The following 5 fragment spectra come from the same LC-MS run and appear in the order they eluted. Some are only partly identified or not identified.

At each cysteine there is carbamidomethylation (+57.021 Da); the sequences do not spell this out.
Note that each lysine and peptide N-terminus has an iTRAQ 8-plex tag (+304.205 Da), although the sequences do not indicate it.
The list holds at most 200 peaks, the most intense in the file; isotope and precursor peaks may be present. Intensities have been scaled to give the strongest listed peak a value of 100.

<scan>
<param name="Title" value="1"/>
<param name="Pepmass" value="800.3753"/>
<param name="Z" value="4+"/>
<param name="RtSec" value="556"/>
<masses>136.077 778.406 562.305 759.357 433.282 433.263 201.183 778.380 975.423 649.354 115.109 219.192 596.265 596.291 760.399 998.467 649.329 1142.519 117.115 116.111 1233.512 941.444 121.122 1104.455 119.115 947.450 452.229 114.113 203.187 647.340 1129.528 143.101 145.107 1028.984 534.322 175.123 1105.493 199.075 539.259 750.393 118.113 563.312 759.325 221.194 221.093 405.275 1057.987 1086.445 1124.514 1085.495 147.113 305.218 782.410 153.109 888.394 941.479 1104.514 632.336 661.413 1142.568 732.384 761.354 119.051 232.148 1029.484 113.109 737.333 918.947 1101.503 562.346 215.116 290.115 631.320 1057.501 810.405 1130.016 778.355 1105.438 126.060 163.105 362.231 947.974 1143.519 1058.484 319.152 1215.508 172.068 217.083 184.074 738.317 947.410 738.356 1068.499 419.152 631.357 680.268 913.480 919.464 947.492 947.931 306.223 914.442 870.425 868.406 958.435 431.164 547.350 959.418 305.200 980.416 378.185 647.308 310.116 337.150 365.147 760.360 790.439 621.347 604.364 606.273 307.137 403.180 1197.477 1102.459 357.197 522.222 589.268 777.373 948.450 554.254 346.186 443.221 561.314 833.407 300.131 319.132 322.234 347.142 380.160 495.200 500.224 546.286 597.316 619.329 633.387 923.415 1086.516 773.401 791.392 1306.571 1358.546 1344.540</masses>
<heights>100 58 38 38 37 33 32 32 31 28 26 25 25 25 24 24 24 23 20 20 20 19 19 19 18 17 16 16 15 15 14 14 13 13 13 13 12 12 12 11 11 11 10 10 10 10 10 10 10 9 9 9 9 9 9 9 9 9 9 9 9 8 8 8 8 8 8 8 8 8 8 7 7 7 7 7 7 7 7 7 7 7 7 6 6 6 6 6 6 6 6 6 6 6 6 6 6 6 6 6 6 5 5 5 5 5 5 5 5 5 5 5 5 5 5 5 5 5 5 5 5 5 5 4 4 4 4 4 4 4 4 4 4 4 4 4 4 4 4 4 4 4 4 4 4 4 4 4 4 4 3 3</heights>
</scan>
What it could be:
1. GGGGGGGGGRSYGGGRGGGGGYGGGYGGGGGYGGGAR: 0.60
2. something else: 0.40
Labelled peaks:
m/z 113.109: reporter
m/z 114.113: reporter
m/z 115.109: reporter
m/z 116.111: reporter
m/z 117.115: reporter
m/z 118.113: reporter
m/z 119.115: reporter
m/z 121.122: reporter
m/z 136.077: imm(Y)
m/z 319.152: y7 2+
m/z 362.231: b1
m/z 647.340: b6
m/z 833.407: b18 2+
m/z 918.947: b21 2+
m/z 959.418: y24 2+
m/z 1028.984: b23 2+
m/z 1029.484: b23 2+ isotope
m/z 1057.501: b24 2+
m/z 1085.495: y13
m/z 1104.455: y27-NH3 2+
m/z 1142.519: y14
m/z 1143.519: y14 isotope

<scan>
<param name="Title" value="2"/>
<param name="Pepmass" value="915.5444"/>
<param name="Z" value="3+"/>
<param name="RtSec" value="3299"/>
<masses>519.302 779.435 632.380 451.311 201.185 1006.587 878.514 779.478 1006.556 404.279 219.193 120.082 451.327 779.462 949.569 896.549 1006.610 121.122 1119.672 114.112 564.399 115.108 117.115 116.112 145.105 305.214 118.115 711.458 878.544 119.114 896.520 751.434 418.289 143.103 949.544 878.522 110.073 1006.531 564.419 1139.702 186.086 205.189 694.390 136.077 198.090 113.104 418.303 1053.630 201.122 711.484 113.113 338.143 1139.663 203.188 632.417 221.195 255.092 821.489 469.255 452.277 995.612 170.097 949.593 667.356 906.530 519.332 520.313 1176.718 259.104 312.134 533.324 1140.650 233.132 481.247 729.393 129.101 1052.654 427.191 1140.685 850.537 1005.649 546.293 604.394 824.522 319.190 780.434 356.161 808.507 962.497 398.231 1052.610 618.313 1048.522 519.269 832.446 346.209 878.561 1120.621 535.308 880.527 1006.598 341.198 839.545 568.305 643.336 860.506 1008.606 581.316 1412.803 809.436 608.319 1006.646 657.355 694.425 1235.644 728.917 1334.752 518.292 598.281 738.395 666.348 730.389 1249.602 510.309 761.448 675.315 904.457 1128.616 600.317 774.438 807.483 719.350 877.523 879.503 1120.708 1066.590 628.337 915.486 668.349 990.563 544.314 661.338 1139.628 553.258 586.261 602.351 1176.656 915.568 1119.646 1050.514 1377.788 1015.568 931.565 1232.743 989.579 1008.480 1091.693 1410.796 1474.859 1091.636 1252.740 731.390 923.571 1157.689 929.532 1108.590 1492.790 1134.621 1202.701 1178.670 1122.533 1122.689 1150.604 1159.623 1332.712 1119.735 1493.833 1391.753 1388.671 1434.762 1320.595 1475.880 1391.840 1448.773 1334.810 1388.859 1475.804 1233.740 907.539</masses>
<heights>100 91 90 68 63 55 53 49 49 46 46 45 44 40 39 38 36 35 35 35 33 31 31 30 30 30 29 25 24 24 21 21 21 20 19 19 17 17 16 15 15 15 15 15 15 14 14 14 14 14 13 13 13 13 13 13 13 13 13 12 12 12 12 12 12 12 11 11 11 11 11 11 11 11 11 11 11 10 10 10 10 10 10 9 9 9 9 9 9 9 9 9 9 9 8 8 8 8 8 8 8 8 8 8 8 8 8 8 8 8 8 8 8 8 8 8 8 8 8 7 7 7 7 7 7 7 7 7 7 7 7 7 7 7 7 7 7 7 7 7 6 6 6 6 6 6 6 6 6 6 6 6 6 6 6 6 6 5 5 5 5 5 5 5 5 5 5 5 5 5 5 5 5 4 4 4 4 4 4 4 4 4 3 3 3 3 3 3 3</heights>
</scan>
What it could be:
1. VDIFVAGIGTGGTISGVGQFLK: 0.99
Labelled peaks:
m/z 113.104: reporter
m/z 113.113: reporter
m/z 114.112: reporter
m/z 115.108: reporter
m/z 116.112: reporter
m/z 117.115: reporter
m/z 118.115: reporter
m/z 119.114: reporter
m/z 121.122: reporter
m/z 404.279: b1
m/z 451.311: y1
m/z 519.302: b2
m/z 564.399: y2
m/z 604.394: a3
m/z 632.380: b3
m/z 711.458: y3
m/z 761.448: b4-H2O
m/z 779.462: b4
m/z 839.545: y4
m/z 860.506: b5-H2O
m/z 878.522: b5
m/z 879.503: y5-NH3
m/z 896.549: y5
m/z 931.565: b6-H2O
m/z 949.569: b6
m/z 995.612: y6
m/z 1006.587: b7
m/z 1052.654: y7
m/z 1119.672: b8
m/z 1139.663: y8
m/z 1252.740: y9
m/z 1334.752: b11
m/z 1391.753: b12
m/z 1410.796: y11

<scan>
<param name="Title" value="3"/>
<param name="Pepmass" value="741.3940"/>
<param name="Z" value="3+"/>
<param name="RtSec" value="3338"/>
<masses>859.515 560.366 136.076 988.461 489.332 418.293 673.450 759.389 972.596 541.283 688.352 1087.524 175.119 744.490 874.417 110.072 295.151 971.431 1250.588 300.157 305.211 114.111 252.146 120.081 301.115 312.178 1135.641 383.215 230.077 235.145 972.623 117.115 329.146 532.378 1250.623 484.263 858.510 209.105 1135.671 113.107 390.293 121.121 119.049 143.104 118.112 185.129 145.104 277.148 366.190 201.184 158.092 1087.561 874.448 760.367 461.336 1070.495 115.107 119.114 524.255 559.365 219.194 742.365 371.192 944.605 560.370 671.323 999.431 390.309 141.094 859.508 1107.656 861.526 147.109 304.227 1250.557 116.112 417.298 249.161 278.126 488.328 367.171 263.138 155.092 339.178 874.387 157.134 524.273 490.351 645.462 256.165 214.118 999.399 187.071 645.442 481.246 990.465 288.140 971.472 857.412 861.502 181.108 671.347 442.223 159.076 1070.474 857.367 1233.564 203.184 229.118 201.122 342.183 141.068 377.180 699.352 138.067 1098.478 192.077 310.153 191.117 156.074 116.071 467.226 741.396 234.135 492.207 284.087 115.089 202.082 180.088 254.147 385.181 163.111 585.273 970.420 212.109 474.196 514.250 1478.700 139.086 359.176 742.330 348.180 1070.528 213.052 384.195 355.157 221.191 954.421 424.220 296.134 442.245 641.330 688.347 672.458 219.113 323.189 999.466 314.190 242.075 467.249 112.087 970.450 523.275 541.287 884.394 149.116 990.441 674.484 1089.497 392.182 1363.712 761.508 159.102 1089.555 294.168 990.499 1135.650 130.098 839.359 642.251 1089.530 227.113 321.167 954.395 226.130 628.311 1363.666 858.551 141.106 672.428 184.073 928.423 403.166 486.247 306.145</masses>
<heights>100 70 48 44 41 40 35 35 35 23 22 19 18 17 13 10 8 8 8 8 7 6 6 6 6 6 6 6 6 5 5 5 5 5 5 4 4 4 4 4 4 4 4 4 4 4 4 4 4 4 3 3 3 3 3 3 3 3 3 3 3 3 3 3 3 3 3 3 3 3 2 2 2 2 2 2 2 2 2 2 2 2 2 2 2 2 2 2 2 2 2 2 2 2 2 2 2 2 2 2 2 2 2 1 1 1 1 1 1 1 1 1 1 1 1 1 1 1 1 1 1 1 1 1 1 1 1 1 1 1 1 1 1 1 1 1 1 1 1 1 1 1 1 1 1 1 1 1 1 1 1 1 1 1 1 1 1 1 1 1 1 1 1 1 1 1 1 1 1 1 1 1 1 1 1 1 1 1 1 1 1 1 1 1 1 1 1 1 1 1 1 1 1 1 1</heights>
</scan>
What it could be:
1. LAALADLYVNDAFGTAHR: 0.99
Labelled peaks:
m/z 110.072: imm(H)
m/z 112.087: imm(R-NH3)
m/z 113.107: reporter
m/z 114.111: reporter
m/z 115.107: reporter
m/z 116.112: reporter
m/z 117.115: reporter
m/z 118.112: reporter
m/z 119.114: reporter
m/z 121.121: reporter
m/z 136.076: imm(Y)
m/z 157.134: int. AL-CO
m/z 158.092: y1-NH3
m/z 159.076: int. GT
m/z 175.119: y1
m/z 181.108: int. AH-CO
m/z 185.129: int. AL
m/z 187.071: int. AD
m/z 191.117: int. AF-CO
m/z 201.122: int. DL-CO
m/z 202.082: int. ND-CO
m/z 209.105: int. AH
m/z 214.118: int. VN
m/z 219.113: int. AF
m/z 229.118: int. DL
m/z 230.077: int. ND
m/z 235.145: int. YV-CO
m/z 256.165: int. AAL
m/z 263.138: int. YV
m/z 294.168: y2-H2O
m/z 295.151: y2-NH3
m/z 300.157: int. LAD
m/z 301.115: int. NDA
m/z 305.211: intact tag
m/z 306.145: int. FGT
m/z 310.153: int. TAH
m/z 312.178: y2
m/z 329.146: int. VND
m/z 366.190: y3-NH3
m/z 367.171: int. GTAH
m/z 371.192: y7-H2O 2+
m/z 377.180: int. YVN
m/z 383.215: y3
m/z 392.182: int. DLY
m/z 418.293: b1
m/z 461.336: a2
m/z 484.263: y4
m/z 489.332: b2
m/z 492.207: int. YVND
m/z 523.275: y5-H2O
m/z 524.255: y5-NH3
m/z 532.378: a3
m/z 541.283: y5
m/z 560.366: b3
m/z 645.462: a4
m/z 671.323: y6-NH3
m/z 673.450: b4
m/z 688.352: y6
m/z 741.396: p 3+
m/z 744.490: b5
m/z 759.389: y7
m/z 859.515: b6
m/z 874.417: y8
m/z 944.605: a7
m/z 970.450: y9-H2O
m/z 971.431: y9-NH3
m/z 972.596: b7
m/z 988.461: y9
m/z 1070.495: y10-NH3
m/z 1087.524: y10
m/z 1135.671: b8
m/z 1233.564: y11-NH3
m/z 1250.588: y11
m/z 1363.666: y12
m/z 1478.700: y13

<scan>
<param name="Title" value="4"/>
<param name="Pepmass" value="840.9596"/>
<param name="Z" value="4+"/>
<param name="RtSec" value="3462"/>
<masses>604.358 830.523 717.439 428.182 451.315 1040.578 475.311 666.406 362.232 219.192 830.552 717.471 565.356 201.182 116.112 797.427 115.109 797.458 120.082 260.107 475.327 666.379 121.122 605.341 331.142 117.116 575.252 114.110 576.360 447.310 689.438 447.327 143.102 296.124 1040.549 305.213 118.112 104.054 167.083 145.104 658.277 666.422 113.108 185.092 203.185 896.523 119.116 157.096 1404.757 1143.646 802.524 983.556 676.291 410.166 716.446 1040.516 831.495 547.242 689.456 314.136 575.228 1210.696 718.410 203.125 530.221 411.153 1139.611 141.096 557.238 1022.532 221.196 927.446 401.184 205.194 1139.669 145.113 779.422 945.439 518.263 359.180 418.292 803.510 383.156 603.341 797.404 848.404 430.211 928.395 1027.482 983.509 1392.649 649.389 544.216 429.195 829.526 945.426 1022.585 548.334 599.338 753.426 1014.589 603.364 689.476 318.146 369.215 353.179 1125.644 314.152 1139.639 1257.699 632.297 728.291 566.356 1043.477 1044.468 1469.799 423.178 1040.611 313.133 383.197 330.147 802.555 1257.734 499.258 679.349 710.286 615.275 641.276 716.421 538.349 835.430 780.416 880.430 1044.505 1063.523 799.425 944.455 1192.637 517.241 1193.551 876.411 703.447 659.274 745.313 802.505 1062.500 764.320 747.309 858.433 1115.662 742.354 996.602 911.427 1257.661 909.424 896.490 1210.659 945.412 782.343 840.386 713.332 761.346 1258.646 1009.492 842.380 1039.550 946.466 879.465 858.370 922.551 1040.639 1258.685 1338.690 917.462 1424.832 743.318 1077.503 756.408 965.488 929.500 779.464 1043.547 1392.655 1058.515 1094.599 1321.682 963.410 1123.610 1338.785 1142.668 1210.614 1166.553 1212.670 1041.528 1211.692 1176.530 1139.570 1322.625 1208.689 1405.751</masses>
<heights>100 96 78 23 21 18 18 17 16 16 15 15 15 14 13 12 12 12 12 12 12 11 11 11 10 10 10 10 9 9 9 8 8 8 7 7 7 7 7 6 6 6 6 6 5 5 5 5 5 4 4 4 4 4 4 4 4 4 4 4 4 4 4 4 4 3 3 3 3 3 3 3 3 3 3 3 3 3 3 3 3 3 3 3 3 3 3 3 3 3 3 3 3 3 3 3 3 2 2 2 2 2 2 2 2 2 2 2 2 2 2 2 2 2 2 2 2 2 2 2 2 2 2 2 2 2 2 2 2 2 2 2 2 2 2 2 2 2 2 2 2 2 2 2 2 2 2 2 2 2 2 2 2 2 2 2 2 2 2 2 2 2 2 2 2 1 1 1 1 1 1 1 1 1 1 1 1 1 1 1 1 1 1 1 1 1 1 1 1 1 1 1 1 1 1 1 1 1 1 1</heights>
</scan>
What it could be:
1. GLELIPSENFTSLSVMQAVGSVMTNK: 0.99
Labelled peaks:
m/z 104.054: imm(M)
m/z 113.108: reporter
m/z 114.110: reporter
m/z 115.109: reporter
m/z 116.112: reporter
m/z 117.116: reporter
m/z 118.112: reporter
m/z 119.116: reporter
m/z 121.122: reporter
m/z 157.096: int. VG
m/z 185.092: int. PS
m/z 260.107: int. MQ
m/z 305.213: intact tag
m/z 318.146: int. SVM
m/z 331.142: int. MQA
m/z 362.232: b1
m/z 430.211: int. VMQA
m/z 447.327: a2
m/z 451.315: y1
m/z 475.311: b2
m/z 548.334: y2-NH3
m/z 565.356: y2
m/z 566.356: y2 isotope
m/z 576.360: a3
m/z 604.358: b3
m/z 649.389: y3-NH3
m/z 666.406: y3
m/z 676.291: int. PSENFT
m/z 717.439: b4
m/z 779.422: y4-H2O
m/z 780.416: y4-NH3
m/z 797.458: y4
m/z 802.524: a5
m/z 830.523: b5
m/z 896.523: y5
m/z 983.556: y6
m/z 996.602: b7-H2O
m/z 1014.589: b7
m/z 1040.578: y7
m/z 1043.547: y17-H2O 2+
m/z 1115.662: a8
m/z 1125.644: b8-H2O
m/z 1139.639: y8
m/z 1143.646: b8
m/z 1192.637: y9-H2O
m/z 1210.696: y9
m/z 1211.692: y9 isotope
m/z 1257.699: b9
m/z 1321.682: y10-NH3
m/z 1404.757: b10
m/z 1405.751: b10 isotope

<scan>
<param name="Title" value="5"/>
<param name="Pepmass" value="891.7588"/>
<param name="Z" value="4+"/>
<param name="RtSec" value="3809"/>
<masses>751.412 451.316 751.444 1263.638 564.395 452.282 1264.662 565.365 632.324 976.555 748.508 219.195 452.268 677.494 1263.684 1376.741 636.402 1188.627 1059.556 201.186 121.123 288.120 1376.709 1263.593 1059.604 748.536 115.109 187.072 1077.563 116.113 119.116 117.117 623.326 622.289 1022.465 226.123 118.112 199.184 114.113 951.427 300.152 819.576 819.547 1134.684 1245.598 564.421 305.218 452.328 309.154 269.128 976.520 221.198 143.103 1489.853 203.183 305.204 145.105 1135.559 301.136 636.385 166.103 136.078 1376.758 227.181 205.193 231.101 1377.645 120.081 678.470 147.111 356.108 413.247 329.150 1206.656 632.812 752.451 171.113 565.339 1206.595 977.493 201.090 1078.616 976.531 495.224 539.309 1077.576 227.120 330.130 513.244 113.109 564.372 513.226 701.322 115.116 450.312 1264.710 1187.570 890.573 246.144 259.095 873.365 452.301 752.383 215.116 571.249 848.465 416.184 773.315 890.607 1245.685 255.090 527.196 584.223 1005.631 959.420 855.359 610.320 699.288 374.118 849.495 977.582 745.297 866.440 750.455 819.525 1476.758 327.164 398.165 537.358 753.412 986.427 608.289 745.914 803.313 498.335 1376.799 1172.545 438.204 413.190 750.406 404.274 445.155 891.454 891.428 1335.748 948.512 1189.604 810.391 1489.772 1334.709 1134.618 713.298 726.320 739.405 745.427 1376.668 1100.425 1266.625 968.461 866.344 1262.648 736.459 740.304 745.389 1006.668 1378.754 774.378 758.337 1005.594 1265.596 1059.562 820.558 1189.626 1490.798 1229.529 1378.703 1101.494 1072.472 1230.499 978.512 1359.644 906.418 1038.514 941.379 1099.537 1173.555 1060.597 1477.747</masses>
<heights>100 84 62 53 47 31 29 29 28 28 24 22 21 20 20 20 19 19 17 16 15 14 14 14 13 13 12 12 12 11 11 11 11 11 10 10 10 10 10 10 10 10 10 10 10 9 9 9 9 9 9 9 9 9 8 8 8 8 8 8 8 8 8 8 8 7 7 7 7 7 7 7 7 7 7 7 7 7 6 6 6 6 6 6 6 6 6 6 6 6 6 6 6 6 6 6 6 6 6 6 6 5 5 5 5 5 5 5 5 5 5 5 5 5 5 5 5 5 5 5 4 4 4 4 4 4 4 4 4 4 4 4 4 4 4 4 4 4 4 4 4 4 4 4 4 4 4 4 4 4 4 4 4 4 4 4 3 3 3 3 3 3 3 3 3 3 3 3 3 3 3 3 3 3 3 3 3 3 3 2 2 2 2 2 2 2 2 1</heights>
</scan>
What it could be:
1. FIADPQTEGIILIGEIGGTAEEDAAALIK: 0.90
Labelled peaks:
m/z 113.109: reporter
m/z 114.113: reporter
m/z 115.109: reporter
m/z 115.116: reporter
m/z 116.113: reporter
m/z 117.117: reporter
m/z 118.112: reporter
m/z 119.116: reporter
m/z 121.123: reporter
m/z 288.120: int. TEG
m/z 309.154: int. PQT-H2O
m/z 327.164: int. PQT
m/z 330.130: int. AEE
m/z 356.108: int. EED-H2O
m/z 374.118: int. EED
m/z 445.155: int. AEED
m/z 451.316: y1
m/z 452.282: b1
m/z 564.395: y2
m/z 565.365: b2
m/z 636.402: b3
m/z 677.494: y3
m/z 748.536: y4
m/z 819.547: y5
m/z 848.465: b5
m/z 976.531: b6
m/z 1005.631: y7
m/z 1059.562: b7-H2O
m/z 1077.576: b7
m/z 1134.684: y8
m/z 1188.627: b8-H2O
m/z 1189.604: b8-NH3
m/z 1189.626: b8-H2O isotope
m/z 1245.685: y9-H2O
m/z 1263.638: b9
m/z 1376.741: b10

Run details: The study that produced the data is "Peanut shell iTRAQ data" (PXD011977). The sample material stems from Arachis hypogaea. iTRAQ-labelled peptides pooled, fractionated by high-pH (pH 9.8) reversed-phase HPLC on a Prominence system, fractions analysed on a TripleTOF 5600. Experimental condition: run type: fraction series; material: shell; extract: high-pH reversed-phase peptide fraction; itraq channels: mixed treatment conditions. Protein cleavage by trypsin. The mass spectrometer was TripleTOF 5600.